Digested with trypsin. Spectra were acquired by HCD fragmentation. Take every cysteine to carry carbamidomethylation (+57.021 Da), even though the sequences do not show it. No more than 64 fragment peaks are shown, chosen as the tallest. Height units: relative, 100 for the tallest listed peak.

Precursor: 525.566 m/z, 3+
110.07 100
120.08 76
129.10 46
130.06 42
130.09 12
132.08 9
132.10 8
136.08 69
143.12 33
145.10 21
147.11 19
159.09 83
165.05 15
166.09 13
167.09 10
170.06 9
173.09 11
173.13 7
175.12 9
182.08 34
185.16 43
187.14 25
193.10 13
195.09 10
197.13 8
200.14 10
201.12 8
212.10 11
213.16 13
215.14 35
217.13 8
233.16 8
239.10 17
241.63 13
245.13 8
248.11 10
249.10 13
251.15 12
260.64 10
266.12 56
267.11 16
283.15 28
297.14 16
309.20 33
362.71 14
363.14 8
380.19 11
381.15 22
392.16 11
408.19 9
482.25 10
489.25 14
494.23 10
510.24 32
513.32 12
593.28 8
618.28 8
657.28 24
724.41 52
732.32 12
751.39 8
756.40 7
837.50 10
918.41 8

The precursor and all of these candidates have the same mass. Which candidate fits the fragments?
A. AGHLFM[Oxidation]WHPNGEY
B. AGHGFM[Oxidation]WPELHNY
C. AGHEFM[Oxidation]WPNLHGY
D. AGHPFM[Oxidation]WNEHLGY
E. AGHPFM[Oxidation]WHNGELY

Option: D; peptide: AGHPFM[Oxidation]WNEHLGY. Matches (b and y ions) = 2 for A, 2 for B, 5 for C, 10 for D and 6 for E.

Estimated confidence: 0.99
Fragment matches:
immonium H	110.07
immonium W	159.09
immonium F	120.08
immonium Y	136.08
b3	266.12
y1	182.08
b5	510.24
b6	657.28
internal NEH	381.15
y2	239.10
y4	489.25
y6	732.32
internal HL	251.15
internal PFM[Oxidation]	392.16
internal EHL	380.19
b3-H2O	248.11
internal GH-CO	167.09
a5	482.25
internal GH	195.09
internal NEHL	494.23
y5	618.28
y7	918.41
internal NEH-H2O	363.14
b6-CH4SO	593.28
y4++	245.13